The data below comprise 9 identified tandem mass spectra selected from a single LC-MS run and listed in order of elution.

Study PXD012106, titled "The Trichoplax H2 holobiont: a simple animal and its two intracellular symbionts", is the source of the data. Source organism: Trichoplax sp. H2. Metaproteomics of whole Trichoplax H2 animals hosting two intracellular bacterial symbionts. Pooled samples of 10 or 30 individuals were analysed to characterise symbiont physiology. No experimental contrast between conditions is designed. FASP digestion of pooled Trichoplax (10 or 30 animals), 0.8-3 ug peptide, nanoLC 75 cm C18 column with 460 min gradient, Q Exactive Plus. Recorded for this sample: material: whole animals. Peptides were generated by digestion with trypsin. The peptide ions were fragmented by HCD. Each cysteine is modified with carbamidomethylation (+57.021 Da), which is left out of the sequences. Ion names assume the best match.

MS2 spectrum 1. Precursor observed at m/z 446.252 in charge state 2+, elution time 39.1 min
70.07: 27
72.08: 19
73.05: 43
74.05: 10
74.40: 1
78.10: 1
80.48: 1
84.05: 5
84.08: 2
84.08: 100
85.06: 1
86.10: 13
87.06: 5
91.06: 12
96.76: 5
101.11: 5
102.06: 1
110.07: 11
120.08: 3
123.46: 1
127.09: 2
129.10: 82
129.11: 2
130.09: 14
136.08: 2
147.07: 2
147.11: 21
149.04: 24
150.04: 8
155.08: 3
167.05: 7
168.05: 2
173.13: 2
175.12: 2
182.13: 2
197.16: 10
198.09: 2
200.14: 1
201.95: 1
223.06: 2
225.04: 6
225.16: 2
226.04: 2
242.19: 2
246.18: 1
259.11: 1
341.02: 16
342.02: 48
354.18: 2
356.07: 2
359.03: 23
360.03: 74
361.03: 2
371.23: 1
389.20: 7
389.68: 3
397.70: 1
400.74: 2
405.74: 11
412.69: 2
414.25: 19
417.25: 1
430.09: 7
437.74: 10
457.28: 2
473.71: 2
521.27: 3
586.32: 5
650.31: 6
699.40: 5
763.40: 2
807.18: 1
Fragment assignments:
147.11 y1 +K
521.27 y4 +DKM
650.31 y5 +E
763.40 y6 +L
242.19 b2 +KL
371.23 b3 +E
129.10 y1-H2O
130.09 y1-NH3
225.16 b2-NH3
101.11 a1
437.74 prec-NH3++
84.05 imm(E-H2O)
84.08 imm(K-NH3)
86.10 imm(L/I)
102.06 imm(E)
Plausible peptides:
#1 KLEDKMK | 0.85

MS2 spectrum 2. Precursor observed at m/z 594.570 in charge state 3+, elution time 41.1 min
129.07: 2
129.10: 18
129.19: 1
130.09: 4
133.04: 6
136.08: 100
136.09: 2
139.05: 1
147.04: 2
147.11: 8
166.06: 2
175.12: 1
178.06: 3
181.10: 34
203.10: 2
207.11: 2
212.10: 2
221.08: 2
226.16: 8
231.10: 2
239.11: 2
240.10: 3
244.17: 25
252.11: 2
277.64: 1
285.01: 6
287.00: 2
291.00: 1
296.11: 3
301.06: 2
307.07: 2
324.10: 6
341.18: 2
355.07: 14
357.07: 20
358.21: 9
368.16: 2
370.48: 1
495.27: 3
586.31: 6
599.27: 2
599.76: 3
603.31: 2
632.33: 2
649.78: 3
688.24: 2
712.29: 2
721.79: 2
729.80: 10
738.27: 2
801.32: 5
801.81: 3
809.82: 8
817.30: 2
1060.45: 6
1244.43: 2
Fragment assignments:
147.11 y1 +K
244.17 y2 +P
358.21 y3 +N
495.27 y4 +H
1060.45 y9
599.27 y10++ +H
649.78 y11++ +T
729.80 y12++ +C
809.82 y13++ +C
324.10 b2 +YC
129.10 y1-H2O
130.09 y1-NH3
226.16 y2-H2O
341.18 y3-NH3
801.32 y13-NH3++
296.11 a2
212.10 internal NP
239.11 internal TH
252.11 internal HN
133.04 imm(C(cam))
136.08 imm(Y)
599.76 y10++ iso1
Plausible peptides:
#1 YCCTHGSCNFHNPK | 0.99

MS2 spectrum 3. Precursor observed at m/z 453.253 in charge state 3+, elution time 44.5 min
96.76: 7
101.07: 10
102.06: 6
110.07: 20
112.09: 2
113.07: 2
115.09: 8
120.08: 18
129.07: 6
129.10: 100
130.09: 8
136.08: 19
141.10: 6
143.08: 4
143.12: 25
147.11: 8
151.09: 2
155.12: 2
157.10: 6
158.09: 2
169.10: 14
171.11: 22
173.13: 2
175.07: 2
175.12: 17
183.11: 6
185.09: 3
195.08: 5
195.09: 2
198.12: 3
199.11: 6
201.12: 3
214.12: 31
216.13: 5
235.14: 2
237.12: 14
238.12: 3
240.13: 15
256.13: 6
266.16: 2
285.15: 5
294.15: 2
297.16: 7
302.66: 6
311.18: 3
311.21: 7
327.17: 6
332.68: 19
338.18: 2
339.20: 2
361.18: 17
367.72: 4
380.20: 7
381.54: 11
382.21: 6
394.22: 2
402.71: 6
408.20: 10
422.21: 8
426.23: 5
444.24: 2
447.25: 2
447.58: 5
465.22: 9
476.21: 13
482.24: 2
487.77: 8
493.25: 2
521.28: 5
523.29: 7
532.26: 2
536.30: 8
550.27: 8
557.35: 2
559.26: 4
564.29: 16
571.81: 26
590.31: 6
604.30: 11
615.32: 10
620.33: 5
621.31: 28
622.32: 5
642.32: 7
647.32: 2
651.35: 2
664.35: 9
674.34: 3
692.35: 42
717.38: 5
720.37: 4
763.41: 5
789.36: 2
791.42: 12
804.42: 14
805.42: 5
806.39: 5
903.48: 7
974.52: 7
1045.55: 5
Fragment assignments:
175.12 y1 +R
361.18 y3 +GE
476.21 y4 +D
604.30 y5 +K
302.66 y5++
717.38 y6 +I
804.42 y7 +S
402.71 y7++
903.48 y8 +V
974.52 y9 +A
487.77 y9++
1045.55 y10 +A
523.29 y10++
571.81 y11++ +P
381.54 y11+++
615.32 y12++ +S
216.13 b2 +KS
157.10 b3++ +P
158.09 y1-NH3
198.12 b2-H2O
199.11 b2-NH3
447.25 prec-H2O+++
447.58 prec-NH3+++
238.12 internal SPA-H2O
240.13 internal PAA
256.13 internal SPA
327.17 internal SPAA
339.20 internal PAAV
426.23 internal PAAVS
102.06 imm(E)
112.09 imm(R-NH3)
Plausible peptides:
#1 KSPAAVSIKDGER | 0.99

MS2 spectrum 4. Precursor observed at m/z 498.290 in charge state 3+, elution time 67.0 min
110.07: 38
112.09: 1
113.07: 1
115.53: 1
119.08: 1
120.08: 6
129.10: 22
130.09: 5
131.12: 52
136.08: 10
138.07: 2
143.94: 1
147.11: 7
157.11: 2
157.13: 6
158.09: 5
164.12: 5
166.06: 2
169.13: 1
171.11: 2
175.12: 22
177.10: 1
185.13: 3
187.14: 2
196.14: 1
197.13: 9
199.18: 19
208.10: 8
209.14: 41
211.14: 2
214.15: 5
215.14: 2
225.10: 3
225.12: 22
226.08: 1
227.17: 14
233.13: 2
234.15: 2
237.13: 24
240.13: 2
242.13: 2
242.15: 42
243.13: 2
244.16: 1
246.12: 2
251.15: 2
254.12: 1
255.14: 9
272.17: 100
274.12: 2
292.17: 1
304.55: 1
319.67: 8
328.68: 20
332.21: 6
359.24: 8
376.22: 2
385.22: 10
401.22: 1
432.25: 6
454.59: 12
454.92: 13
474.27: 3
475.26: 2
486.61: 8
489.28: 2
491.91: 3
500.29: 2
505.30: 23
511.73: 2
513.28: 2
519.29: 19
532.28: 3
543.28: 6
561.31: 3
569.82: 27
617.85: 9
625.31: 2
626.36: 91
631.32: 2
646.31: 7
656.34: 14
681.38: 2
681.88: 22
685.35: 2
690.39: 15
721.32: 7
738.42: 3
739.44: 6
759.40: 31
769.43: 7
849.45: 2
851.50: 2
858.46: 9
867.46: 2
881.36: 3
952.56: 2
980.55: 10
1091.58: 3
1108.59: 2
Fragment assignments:
175.12 y1 +R
272.17 y2 +P
401.22 y3 +E
739.44 y6 +PLK
505.30 y8++ +NR
569.82 y9++ +E
626.36 y10++ +I
690.39 y11++ +Q
242.15 b2 +LQ
157.11 y1-H2O
158.09 y1-NH3
255.14 y2-NH3
617.85 y10-NH3++
681.38 y11-H2O++
681.88 y11-NH3++
225.12 b2-NH3
474.27 b8-NH3++
214.15 a2
211.14 internal PL
215.14 internal IE-CO
243.13 internal IE
513.28 internal IENR
112.09 imm(R-NH3)
Plausible peptides:
#1 LQIENRPLKEPR | 0.99

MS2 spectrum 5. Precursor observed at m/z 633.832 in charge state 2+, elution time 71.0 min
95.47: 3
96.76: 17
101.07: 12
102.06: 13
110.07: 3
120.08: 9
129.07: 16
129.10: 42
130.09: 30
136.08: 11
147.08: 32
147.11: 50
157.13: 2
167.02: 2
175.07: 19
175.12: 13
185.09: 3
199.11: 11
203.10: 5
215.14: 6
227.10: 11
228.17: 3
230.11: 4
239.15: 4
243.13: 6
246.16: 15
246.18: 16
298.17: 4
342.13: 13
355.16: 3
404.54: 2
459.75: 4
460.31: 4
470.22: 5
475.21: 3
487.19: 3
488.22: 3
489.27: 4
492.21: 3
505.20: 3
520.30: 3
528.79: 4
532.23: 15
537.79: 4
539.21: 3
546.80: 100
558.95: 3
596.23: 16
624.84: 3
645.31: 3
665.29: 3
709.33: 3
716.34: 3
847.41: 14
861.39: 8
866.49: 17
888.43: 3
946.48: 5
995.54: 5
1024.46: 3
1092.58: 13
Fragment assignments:
147.11 y1 +K
246.18 y2 +V
460.31 y4 +TL
866.49 y7 +DKY
995.54 y8 +E
1092.58 y9 +P
546.80 y9++
175.07 b2 +SS
129.10 y1-H2O
130.09 y1-NH3
489.27 y8-H2O++
537.79 y9-H2O++
147.08 a2
185.09 internal SP
199.11 internal PE-CO
215.14 internal TL
227.10 internal PE
342.13 internal PED
470.22 internal PEDK
102.06 imm(E)
136.08 imm(Y)
Plausible peptides:
#1 SSPEDKYTLVK | 0.99

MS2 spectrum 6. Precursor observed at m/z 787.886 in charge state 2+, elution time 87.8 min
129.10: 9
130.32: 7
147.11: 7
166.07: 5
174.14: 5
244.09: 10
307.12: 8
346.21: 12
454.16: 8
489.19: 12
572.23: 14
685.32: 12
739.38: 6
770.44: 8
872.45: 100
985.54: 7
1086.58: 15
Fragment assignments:
147.11 y1 +K
346.21 y3 +AQ
872.45 y8
1086.58 y10 +TL
489.19 b5
129.10 y1-H2O
572.23 b6-H2O
685.32 b7-H2O
244.09 internal DQ
Plausible peptides:
#1 SSDQATLPDNTVAQK | 0.90

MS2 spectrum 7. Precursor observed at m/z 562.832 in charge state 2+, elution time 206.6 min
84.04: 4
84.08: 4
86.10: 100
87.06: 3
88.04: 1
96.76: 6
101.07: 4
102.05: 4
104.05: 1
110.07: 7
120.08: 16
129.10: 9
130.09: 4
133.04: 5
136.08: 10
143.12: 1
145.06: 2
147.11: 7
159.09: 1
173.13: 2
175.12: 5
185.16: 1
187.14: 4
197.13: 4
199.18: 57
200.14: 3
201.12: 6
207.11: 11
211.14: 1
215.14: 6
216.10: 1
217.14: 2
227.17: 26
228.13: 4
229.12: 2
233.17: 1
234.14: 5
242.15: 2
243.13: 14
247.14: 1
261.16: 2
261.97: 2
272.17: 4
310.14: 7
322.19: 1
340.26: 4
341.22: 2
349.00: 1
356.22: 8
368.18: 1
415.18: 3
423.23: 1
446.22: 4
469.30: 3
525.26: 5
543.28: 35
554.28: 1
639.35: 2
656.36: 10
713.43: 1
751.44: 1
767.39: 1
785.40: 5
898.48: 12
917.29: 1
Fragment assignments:
147.11 y1 +K
234.14 y2 +S
446.22 y4 +PD
543.28 y5 +P
656.36 y6 +L
785.40 y7 +E
898.48 y8 +L
227.17 b2 +LI
340.26 b3 +L
469.30 b4 +E
129.10 y1-H2O
130.09 y1-NH3
525.26 y5-H2O
767.39 y7-H2O
199.18 a2
211.14 internal LP
215.14 internal LE-CO
243.13 internal LE
310.14 internal PPD
356.22 internal ILE
84.04 imm(E-H2O)
84.08 imm(K-NH3)
86.10 imm(L/I)
88.04 imm(D)
102.05 imm(E)
Plausible peptides:
#1 LILELPPDSK | 0.99

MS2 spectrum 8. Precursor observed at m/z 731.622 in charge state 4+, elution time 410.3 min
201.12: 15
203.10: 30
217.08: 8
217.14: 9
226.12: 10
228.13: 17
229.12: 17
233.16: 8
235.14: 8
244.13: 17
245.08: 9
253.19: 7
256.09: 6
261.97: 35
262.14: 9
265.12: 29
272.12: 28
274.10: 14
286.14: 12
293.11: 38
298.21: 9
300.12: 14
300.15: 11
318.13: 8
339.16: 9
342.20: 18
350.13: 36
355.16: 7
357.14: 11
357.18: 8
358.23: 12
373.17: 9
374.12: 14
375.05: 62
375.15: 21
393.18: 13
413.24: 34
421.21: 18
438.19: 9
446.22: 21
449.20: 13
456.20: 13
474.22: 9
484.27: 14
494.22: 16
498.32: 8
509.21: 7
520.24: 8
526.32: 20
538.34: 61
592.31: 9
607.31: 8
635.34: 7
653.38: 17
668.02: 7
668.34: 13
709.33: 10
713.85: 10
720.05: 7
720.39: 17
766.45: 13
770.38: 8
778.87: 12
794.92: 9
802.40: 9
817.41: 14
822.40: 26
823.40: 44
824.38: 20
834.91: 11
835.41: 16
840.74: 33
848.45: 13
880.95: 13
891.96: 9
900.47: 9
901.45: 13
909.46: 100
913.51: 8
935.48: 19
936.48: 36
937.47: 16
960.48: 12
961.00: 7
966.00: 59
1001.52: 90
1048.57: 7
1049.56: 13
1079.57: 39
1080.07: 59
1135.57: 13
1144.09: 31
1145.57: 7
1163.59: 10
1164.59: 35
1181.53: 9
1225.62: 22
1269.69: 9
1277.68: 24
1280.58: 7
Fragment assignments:
538.34 y4
653.38 y5 +D
766.45 y6 +I
913.51 y7 +F
1269.69 y11
635.34 y11++
794.92 y13++ +RY
880.95 y15++ +GD
909.46 y16++ +G
966.00 y17++ +I
1001.52 y18++ +A
668.02 y18+++
1079.57 y20++ +GV
720.05 y20+++
1144.09 y21++ +E
1225.62 y22++ +Y
817.41 y22+++
203.10 b2 +TT
318.13 b3 +D
375.15 b4 +G
474.22 b5 +V
900.47 y16-H2O++
1135.57 y21-NH3++
300.12 b3-H2O
357.14 b4-H2O
446.22 a5
228.13 internal GVA
256.09 internal TDG-H2O
272.12 internal DGV
274.10 internal TDG
286.14 internal EGV
350.13 internal YEG
357.18 internal EGVA
373.17 internal TDGV
449.20 internal GVYE
720.39 y20+++ iso1
1080.07 y20++ iso1
Plausible peptides:
#1 TTDGVYEGVAIGGDRYPGTTFIDHILR | 0.99

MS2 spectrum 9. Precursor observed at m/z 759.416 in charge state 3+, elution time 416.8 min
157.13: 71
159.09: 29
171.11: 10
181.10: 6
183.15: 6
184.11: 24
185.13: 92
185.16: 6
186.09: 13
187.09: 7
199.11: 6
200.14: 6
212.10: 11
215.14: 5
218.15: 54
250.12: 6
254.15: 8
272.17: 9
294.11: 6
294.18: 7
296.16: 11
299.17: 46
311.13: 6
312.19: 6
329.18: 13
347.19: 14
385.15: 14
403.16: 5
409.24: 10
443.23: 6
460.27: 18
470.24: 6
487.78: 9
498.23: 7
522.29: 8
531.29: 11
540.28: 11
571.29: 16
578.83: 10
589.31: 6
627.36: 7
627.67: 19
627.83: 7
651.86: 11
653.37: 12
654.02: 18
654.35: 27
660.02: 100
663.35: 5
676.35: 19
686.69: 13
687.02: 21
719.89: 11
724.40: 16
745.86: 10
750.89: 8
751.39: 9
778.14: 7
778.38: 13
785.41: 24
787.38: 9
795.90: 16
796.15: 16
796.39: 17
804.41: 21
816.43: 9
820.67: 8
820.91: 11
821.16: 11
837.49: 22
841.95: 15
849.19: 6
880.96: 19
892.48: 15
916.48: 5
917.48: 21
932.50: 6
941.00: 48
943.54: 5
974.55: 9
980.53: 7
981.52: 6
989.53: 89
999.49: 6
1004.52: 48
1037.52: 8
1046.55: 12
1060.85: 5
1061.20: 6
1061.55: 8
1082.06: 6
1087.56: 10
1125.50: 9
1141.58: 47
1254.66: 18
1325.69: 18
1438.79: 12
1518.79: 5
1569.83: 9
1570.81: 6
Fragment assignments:
218.15 y2 +AK
347.19 y3 +E
460.27 y4 +L
589.31 y5 +E
676.35 y6 +S
804.41 y7 +Q
917.48 y8 +I
1004.52 y9 +S
1141.58 y10 +H
571.29 y10++
1254.66 y11 +L
627.83 y11++
1325.69 y12 +A
663.35 y12++
1438.79 y13 +L
719.89 y13++
1569.83 y14 +M
785.41 y14++
841.95 y15++ +L
892.48 y16++ +T
941.00 y17++ +P
989.53 y18++ +P
660.02 y18+++
1046.55 y19++ +N
1082.06 y20++ +A
185.13 b2 +IA
299.17 b3 +N
200.14 y2-H2O
329.18 y3-H2O
787.38 y7-NH3
654.35 y12-H2O++
932.50 y17-NH3++
980.53 y18-H2O++
157.13 a2
171.11 internal PT-CO
181.10 internal PT-H2O
184.11 internal NP-CO
186.09 internal AN
199.11 internal PT
212.10 internal NP
215.14 internal TL
294.18 internal PTL-H2O
296.16 internal PPT
312.19 internal PTL
409.24 internal PPTL
443.23 internal PTLM
540.28 internal PPTLM
653.37 internal PPTLML
Plausible peptides:
#1 IANPPTLMLALHSIQSELEAK | 0.99